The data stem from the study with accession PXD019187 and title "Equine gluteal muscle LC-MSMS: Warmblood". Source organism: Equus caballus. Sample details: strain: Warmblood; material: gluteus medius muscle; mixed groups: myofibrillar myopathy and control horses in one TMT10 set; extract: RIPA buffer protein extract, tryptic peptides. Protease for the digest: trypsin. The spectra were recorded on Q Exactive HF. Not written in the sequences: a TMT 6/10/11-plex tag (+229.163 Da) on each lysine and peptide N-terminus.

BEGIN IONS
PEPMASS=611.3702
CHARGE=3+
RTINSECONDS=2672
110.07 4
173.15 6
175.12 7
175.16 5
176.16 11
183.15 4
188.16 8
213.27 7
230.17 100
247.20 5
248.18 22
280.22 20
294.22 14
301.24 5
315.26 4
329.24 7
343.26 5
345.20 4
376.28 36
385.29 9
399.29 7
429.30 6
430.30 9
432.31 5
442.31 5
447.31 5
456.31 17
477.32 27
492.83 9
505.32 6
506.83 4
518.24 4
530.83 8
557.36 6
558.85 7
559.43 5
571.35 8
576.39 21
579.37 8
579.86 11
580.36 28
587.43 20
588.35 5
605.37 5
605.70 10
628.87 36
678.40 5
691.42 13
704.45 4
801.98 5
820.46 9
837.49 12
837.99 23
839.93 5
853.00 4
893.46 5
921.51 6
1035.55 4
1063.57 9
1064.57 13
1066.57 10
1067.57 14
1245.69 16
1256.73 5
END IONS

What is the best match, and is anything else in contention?
1. KPLNTEDVTK (99%)

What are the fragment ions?
230.17 = intact tag | 294.22 = b1^2 | 376.28 = y1 | 399.29 = b3^2 | 456.31 = b4^2 | 477.32 = y2 | 506.83 = b5^2 | 559.43 = a1 | 571.35 = b6^2 | 576.39 = y3 | 587.43 = b1 | 605.37 = prec-H2O^3 | 605.70 = prec-NH3^3 | 628.87 = b7^2 | 678.40 = b8^2 | 691.42 = y4 | 820.46 = y5 | 921.51 = y6 | 1035.55 = y7 | 1245.69 = y9 | 1256.73 = b7

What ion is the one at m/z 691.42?
You are looking at y4 at m/z 691.42, which corresponds to the last 4 residues (DVTK), charge 1+.

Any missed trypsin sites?
None.

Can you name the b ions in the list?
b1, b3, b4, b5, b6, b7 and b8.